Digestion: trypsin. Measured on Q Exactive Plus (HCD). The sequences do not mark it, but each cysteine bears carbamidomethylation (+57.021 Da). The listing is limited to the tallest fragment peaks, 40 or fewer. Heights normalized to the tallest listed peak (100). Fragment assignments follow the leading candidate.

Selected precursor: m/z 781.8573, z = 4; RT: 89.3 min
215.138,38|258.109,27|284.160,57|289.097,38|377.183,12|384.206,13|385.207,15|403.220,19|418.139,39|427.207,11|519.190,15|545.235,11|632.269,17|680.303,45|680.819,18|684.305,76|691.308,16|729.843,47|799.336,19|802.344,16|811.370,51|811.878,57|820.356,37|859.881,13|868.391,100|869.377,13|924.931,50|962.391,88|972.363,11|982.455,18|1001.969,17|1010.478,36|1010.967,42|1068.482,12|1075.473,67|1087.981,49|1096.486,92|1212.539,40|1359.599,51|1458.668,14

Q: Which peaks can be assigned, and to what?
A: 427.207 y3 +HDR; 684.305 y5 +QE; 799.336 y6 +D; 962.391 y7 +Y; 1075.473 y8 +I; 1212.539 y9 +H; 1359.599 y10 +F; 680.303 y10++; 1458.668 y11 +V; 729.843 y11++; 811.370 y12++ +Y; 868.391 y13++ +N; 924.931 y14++ +L; 1010.478 y16++ +GN; 1096.486 y18++ +GD; 403.220 b4; 691.308 b6 +CQ; 820.356 b7 +E; 859.881 y13-NH3++; 1001.969 y16-NH3++; 1087.981 y18-NH3++; 284.160 b3-H2O; 385.207 b4-H2O; 545.235 b5-H2O; 802.344 b7-H2O; 215.138 internal TL; 258.109 internal QE; 289.097 internal CQ; 377.183 internal NYV; 418.139 internal CQE; 811.878 y12++ isotope

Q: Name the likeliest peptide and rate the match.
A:
1. STLTCQEIGDGNLNYVFHIYDQEHDR (99%)